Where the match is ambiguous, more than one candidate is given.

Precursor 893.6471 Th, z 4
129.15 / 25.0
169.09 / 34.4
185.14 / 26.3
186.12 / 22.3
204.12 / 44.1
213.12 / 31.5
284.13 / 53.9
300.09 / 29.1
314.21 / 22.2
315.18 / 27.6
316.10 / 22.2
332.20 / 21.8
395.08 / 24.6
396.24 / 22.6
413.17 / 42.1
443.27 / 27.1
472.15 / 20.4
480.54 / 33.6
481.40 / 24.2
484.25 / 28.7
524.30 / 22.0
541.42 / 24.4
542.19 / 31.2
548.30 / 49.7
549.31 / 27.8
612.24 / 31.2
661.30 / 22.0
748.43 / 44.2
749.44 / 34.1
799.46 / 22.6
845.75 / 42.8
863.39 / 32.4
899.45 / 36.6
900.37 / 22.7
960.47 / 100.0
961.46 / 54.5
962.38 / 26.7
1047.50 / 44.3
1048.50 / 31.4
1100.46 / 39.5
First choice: unknown

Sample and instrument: Species: Mus musculus. The instrument was Orbitrap Fusion Lumos. Low-resolution MS/MS; allow 0.5 m/z on fragment masses.